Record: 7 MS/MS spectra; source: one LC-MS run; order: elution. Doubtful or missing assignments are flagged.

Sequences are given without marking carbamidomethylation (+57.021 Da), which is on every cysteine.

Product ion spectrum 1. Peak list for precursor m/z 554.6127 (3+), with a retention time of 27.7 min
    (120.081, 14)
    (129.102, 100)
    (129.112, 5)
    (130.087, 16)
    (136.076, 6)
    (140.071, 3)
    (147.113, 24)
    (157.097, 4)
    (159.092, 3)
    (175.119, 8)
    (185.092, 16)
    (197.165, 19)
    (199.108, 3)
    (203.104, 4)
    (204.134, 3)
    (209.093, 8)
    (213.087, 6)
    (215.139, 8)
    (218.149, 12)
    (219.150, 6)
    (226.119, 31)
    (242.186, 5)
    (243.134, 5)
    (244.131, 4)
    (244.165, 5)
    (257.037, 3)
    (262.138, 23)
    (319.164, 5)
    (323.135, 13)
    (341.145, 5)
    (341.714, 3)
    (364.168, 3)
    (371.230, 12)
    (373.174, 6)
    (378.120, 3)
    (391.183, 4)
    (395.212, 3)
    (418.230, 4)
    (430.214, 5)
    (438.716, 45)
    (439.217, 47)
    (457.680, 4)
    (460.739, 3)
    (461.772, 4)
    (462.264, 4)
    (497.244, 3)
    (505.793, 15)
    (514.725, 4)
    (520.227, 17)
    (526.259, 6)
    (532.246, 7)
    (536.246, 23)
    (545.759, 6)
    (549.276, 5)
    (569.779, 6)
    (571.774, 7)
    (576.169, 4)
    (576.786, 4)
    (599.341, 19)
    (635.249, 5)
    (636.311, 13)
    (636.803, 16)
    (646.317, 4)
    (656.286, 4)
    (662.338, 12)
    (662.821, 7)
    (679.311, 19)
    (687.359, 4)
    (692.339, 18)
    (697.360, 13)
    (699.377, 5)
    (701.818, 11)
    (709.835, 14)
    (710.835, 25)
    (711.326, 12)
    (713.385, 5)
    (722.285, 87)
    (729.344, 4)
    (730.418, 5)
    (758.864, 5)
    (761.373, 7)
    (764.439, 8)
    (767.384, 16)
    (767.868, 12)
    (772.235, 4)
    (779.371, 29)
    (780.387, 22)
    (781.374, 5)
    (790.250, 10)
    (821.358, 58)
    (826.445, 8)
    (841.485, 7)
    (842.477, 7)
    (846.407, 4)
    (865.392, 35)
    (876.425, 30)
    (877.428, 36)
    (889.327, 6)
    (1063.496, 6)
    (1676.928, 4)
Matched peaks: 147.113 y1 +K, 262.138 y2 +D, 391.183 y3 +E, 520.227 y4 +E, 635.249 y5 +D, 722.285 y6 +S, 821.358 y7 +V, 1063.496 y9 +NK, 532.246 y9²⁺, 646.317 y11²⁺ +ID, 710.835 y12²⁺ +E, 242.186 b2 +KI, 371.230 b3 +E, 599.341 b5 +ID, 713.385 b6 +N, 841.485 b7 +K, 129.102 y1-H2O, 130.087 y1-NH3, 244.131 y2-H2O, 373.174 y3-H2O, 701.818 y12-H2O²⁺, 758.864 y13-NH3²⁺, 461.772 b8-H2O²⁺, 462.264 b8-NH3²⁺, 692.339 b12-NH3²⁺
Top candidate: KIEIDNKVSDEEDK
Posterior probability: 0.99
Alternatives: none in contention

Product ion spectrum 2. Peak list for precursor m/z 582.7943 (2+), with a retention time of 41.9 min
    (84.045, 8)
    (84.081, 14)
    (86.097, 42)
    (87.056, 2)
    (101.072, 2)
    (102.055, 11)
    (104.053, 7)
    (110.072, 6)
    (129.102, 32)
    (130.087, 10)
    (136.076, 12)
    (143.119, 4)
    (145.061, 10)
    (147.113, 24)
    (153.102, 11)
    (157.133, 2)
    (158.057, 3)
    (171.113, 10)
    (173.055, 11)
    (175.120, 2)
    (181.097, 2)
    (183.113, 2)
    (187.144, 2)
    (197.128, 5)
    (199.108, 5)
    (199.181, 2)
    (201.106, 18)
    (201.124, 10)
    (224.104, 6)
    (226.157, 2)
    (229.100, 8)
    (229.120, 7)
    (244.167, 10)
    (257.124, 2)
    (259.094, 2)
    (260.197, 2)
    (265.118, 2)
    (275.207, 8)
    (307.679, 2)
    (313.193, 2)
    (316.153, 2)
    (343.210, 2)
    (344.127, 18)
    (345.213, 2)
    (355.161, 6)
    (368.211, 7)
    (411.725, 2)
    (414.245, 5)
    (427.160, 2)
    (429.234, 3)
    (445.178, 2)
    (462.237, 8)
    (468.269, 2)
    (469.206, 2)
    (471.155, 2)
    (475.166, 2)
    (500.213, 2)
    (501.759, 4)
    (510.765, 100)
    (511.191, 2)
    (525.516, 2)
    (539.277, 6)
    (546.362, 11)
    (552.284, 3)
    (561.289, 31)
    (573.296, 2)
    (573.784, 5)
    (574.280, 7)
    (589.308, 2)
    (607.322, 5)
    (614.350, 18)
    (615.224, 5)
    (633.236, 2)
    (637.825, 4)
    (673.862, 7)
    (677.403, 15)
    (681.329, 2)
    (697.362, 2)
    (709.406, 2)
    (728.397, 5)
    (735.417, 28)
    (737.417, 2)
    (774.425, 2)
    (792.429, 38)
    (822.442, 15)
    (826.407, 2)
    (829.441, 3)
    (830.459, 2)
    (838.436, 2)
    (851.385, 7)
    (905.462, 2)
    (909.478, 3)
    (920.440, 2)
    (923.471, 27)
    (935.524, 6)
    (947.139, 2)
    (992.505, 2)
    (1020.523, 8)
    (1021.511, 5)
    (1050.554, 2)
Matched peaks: 147.113 y1 +K, 275.207 y2 +K, 546.362 y5 +GTI, 677.403 y6 +M, 792.429 y7 +D, 923.471 y8 +M, 462.237 y8²⁺, 1020.523 y9 +P, 510.765 y9²⁺, 145.061 b1 +[Carbamyl]-T, 129.102 y1-H2O, 130.087 y1-NH3, 774.425 y7-H2O, 905.462 y8-H2O, 501.759 y9-H2O²⁺, 224.104 b2-H2O, 573.784 parent-H2O²⁺, 574.280 parent-NH3²⁺, 201.106 int(PM-CO), 229.100 int(PM), 344.127 int(PMD), 475.166 int(PMDM), 633.236 int(PMDMGT), 84.081 K-NH3 immonium, 86.097 L/I immonium, 104.053 M immonium
Top candidate: [Carbamyl]-TPMDMGTIKK
Posterior probability: 0.99
Alternatives: none in contention

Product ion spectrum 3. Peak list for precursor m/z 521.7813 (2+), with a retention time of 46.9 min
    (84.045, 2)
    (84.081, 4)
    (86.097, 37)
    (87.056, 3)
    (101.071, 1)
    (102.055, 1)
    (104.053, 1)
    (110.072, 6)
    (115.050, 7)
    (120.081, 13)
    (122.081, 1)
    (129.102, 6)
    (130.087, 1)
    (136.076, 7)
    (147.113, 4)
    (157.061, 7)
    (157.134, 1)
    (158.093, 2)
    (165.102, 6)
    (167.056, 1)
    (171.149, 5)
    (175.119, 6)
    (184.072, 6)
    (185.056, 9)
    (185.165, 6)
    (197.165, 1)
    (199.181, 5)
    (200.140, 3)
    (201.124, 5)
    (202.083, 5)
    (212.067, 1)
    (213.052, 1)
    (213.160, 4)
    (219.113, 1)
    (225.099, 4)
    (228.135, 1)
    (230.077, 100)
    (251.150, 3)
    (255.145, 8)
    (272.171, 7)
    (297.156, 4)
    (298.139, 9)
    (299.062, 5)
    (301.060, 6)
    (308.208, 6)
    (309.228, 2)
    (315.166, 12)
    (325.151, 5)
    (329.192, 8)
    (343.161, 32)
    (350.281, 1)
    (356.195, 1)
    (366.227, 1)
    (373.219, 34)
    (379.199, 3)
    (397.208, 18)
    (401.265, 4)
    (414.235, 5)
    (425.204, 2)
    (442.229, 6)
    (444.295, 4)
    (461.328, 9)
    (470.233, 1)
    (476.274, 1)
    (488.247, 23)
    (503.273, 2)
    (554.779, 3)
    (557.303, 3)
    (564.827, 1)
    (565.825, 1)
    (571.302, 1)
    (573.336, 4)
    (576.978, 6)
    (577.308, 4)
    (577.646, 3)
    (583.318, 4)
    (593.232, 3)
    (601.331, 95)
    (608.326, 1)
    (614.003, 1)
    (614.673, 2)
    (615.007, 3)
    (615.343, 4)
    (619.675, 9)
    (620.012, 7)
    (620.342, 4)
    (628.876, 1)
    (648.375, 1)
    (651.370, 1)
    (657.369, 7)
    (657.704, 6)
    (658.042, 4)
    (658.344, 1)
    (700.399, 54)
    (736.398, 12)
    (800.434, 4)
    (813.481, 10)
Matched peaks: 175.119 y1 +R, 272.171 y2 +P, 373.219 y3 +T, 488.247 y4 +D, 601.331 y5 +I, 700.399 y6 +V, 813.481 y7 +L, 230.077 b2 +NN[Deamidated], 343.161 b3 +L, 442.229 b4 +V, 158.093 y1-NH3, 255.145 y2-NH3, 356.195 y3-NH3, 470.233 y4-H2O, 583.318 y5-H2O, 212.067 b2-H2O, 213.052 b2-NH3, 325.151 b3-H2O, 425.204 b4-NH3, 87.056 a1, 202.083 a2, 315.166 a3, 414.235 a4, 185.165 int(LV-CO), 213.160 int(LV), 86.097 L/I immonium
Top candidate: NN[Deamidated]LVIDTPR
Posterior probability: 0.70
Alternatives: N[Deamidated]NLVIDTPR 0.30
Same sequence; the site is what is uncertain.

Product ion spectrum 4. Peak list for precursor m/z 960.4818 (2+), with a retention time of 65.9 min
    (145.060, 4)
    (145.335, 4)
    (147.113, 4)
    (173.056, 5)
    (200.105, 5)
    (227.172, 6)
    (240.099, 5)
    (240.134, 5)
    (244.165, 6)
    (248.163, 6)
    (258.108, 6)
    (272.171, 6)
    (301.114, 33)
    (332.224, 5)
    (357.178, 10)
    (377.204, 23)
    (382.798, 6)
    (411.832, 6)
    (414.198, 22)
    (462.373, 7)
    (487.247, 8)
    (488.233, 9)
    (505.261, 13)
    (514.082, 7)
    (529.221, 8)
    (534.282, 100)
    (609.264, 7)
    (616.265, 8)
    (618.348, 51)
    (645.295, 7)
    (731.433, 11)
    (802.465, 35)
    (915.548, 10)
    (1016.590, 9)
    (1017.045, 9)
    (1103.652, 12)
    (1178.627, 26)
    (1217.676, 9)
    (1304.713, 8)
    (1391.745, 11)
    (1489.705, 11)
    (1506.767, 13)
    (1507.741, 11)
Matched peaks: 147.113 y1 +K, 377.204 y3 +TE, 505.261 y4 +Q, 618.348 y5 +L, 731.433 y6 +I, 802.465 y7 +A, 915.548 y8 +I, 1016.590 y9 +T, 1217.676 y11 +NS, 1304.713 y12 +S, 1391.745 y13 +S, 1506.767 y14 +D, 173.056 b1 +[Carbamyl]-E, 301.114 b2 +Q, 414.198 b3 +L, 529.221 b4 +D, 616.265 b5 +S, 487.247 y4-H2O, 488.233 y4-NH3, 145.060 a1, 357.178 int(QLD)
Top candidate: [Carbamyl]-EQLDSSNSTIAILQTEK
Posterior probability: 0.99
Alternatives: none in contention

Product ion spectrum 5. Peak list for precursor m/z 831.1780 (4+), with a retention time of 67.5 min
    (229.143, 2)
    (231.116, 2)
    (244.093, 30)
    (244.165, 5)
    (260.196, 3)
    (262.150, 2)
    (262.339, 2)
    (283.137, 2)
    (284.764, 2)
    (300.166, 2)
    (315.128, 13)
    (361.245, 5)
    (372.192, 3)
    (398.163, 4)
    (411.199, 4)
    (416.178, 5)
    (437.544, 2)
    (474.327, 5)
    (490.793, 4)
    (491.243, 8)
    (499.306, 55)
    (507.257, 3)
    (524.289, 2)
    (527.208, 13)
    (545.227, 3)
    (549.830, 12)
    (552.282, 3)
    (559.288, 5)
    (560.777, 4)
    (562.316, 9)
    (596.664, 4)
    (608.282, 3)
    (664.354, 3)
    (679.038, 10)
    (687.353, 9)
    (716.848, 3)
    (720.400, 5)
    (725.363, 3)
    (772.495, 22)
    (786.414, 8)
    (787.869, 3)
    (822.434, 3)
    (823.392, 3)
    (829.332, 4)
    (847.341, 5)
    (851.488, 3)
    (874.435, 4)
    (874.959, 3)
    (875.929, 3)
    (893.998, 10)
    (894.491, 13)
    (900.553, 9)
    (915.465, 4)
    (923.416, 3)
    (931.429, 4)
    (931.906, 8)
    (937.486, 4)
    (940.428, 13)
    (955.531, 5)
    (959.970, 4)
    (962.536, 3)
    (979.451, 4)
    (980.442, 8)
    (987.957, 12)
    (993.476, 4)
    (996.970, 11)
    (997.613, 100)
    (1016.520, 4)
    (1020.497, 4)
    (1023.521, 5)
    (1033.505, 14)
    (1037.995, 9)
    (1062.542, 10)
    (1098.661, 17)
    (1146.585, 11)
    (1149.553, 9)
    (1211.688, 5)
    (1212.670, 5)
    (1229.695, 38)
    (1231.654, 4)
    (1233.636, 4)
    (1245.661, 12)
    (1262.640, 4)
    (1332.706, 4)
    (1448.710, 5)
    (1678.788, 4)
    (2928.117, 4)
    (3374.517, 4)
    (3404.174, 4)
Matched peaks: 260.196 y2 +LK, 361.245 y3 +T, 474.327 y4 +L, 772.495 y7 +GQL, 900.553 y8 +Q, 997.613 y9 +P, 499.306 y9²⁺, 1098.661 y10 +T, 549.830 y10²⁺, 1229.695 y11 +M, 244.093 b2 +DQ, 315.128 b3 +A, 416.178 b4 +T, 545.227 b5 +E, 847.341 b8 +NTS, 940.428 b18²⁺, 996.970 b19²⁺ +L, 490.793 y9-NH3²⁺, 1211.688 y11-H2O, 1212.670 y11-NH3, 398.163 b4-H2O, 527.208 b5-H2O, 829.332 b8-H2O, 931.429 b18-H2O²⁺, 931.906 b18-NH3²⁺, 987.957 b19-H2O²⁺, 1037.995 b20-NH3²⁺, 231.116 int(VM), 411.199 int(PQGQ), 608.282 int(PHTSAN)
Top candidate: DQATENTSPLNTPHTSANLVMTPQGQLLTLK picked at isotope +1
Posterior probability: 0.90
Alternatives: none in contention

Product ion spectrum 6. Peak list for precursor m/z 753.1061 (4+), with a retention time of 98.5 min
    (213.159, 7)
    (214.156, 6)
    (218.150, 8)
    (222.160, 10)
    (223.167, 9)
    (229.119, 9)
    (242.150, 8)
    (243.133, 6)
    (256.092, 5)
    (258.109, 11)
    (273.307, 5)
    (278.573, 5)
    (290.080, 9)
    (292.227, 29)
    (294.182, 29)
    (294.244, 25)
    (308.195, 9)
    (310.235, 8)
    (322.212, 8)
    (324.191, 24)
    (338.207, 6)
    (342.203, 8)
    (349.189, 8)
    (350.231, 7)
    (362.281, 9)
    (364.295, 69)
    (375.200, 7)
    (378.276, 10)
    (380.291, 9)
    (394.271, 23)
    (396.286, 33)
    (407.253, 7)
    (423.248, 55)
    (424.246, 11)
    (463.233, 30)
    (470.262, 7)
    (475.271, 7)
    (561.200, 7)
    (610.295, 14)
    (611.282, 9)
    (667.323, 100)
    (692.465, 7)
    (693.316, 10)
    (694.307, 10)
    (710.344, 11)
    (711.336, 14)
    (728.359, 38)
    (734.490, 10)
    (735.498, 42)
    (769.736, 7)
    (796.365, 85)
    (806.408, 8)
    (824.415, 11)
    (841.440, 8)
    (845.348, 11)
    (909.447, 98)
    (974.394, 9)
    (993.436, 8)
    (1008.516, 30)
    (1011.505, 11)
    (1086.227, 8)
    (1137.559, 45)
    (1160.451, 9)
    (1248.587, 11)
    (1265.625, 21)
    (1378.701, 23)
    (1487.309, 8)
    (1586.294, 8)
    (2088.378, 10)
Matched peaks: 218.150 y2 +AK, 349.189 y3 +M, 463.233 y4 +N, 610.295 y5 +F, 667.323 y6 +G, 796.365 y7 +E, 909.447 y8 +L, 1008.516 y9 +V, 1137.559 y10 +E, 1265.625 y11 +Q, 1378.701 y12 +L, 229.119 b2 +LD, 342.203 b3 +L, 728.359 b7, 841.440 b8 +L, 324.191 b3-H2O, 710.344 b7-H2O, 711.336 b7-NH3, 824.415 b8-NH3, 213.159 int(VL), 214.156 int(QL-CO), 242.150 int(QL), 243.133 int(LE), 258.109 int(EQ), 290.080 int(CE), 470.262 int(LQEV)
Top candidate: LDLNGNTLGEEGCEQLQEVLEGFNMAK picked at isotope +1
Posterior probability: 0.90
Alternatives: none in contention

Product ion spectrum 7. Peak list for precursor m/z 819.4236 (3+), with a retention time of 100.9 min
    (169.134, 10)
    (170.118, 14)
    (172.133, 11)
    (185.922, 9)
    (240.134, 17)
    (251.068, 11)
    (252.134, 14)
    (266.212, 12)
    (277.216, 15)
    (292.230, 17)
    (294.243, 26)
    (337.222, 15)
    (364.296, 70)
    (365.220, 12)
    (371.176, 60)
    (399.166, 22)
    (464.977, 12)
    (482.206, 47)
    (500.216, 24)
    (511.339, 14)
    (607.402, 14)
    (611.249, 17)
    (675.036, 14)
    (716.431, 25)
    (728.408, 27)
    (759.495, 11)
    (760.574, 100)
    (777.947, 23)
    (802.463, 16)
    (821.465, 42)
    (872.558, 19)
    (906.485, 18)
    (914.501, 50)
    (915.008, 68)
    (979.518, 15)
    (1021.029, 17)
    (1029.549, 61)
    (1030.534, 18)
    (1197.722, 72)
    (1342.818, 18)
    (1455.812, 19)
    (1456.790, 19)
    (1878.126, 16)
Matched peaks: 872.558 y7, 1197.722 y10 +PID, 1455.812 y13 +NGS, 728.408 y13²⁺, 777.947 y14²⁺ +V, 821.465 y15²⁺ +S, 914.501 y16²⁺ +W, 1029.549 y18²⁺ +TE, 399.166 b4, 500.216 b5 +T, 1021.029 y18-NH3²⁺, 482.206 b5-H2O, 611.249 b6-H2O, 371.176 a4, 915.008 y16²⁺ 13C
Top candidate: [Gln->pyro-Glu]-QMGVTEWSVNGSPIDTLREILK
Posterior probability: 0.90
Alternatives: none in contention

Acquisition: Sample organism: Homo sapiens. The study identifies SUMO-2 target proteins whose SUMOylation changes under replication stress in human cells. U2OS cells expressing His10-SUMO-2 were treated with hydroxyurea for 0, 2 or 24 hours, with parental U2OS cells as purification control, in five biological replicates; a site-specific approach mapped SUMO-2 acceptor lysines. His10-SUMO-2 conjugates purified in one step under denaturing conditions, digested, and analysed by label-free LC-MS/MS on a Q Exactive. Sample conditions: strain: U2OS; treatment: hydroxyurea; time: 24 h; extract: His10-SUMO-2 conjugate purification (denaturing). Enzyme used for proteolysis: trypsin. Frag. method: HCD.